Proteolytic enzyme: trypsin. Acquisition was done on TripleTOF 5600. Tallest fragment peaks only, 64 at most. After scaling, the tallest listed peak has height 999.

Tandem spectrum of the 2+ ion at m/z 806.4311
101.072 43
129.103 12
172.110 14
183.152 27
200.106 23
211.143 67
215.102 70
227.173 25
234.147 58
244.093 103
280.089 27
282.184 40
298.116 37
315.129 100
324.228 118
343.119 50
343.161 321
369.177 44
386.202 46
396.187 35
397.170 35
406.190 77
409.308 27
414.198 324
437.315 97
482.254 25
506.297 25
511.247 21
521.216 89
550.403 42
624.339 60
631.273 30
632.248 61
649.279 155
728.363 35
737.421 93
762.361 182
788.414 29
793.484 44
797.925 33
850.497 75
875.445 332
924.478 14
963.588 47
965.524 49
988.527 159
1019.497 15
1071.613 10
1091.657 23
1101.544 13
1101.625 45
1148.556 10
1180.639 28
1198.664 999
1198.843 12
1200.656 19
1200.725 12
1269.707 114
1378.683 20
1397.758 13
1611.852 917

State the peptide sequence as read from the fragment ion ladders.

The 2+ precursor at m/z 806.4311 corresponds to a neutral mass of 1610.848 Da.

We read the y series from the C-terminus, starting from water plus a proton (19.018):
y2 234.147: +215.129 = possibly K + S
y4 406.190: +172.043 = possibly D + G
y5 521.216: +115.026 = D
y6 649.279: +128.063 = Q
y7 762.361: +113.082 = L/I
y8 875.445: +113.084 = L/I
y9 988.527: +113.082 = L/I
y10 1101.625: +113.098 = L/I
y11 1198.664: +97.039 = P
y12 1269.707: +71.043 = A
y13 1397.758: +128.051 = Q
MH+ exceeds the last y ion by 214.10, corresponding to possibly D + V

b ions, from the N-terminus, starting at a proton (1.007):
b2 215.102: +214.095 = possibly D + V
b3 343.161: +128.059 = Q
b4 414.198: +71.037 = A
b5 511.247: +97.049 = P
b6 624.339: +113.092 = L/I
b7 737.421: +113.082 = L/I
b8 850.497: +113.076 = L/I
b9 963.588: +113.091 = L/I
b10 1091.657: +128.069 = Q

Result: {214.095}QAPLLLLQD{172.043}{215.129}, incomplete where a mass is shown. Leu and Ile weigh the same, so both are written L.

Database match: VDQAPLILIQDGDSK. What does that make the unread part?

214.095: VD, 214.095 by calculation
172.043: GD, 172.048 by calculation
215.129: SK, 215.127 by calculation
Calculated mass 1610.852 Da; observed 1610.848 Da.

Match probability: 99%
What each peak is: y2 (234.147) | y4 (406.190) | y5 (521.216) | y6 (649.279) | y7 (762.361) | y8 (875.445) | y9 (988.527) | y10 (1101.625) | y11 (1198.664) | y12 (1269.707) | y13 (1397.758) | b2 (215.102) | b3 (343.161) | b4 (414.198) | b5 (511.247) | b6 (624.339) | b7 (737.421) | b8 (850.497) | b9 (963.588) | b10 (1091.657) | y1-H2O (129.103) | y6-H2O (631.273) | y6-NH3 (632.248) | y11-H2O (1180.639) | b4-H2O (396.187) | b4-NH3 (397.170) | a4 (386.202) | prec-NH3++ (797.925) | prec (1611.852) | internal PL (211.143) | internal DQ (244.093) | internal DQA (315.129) | internal PLI (324.228) | Q immonium (101.072)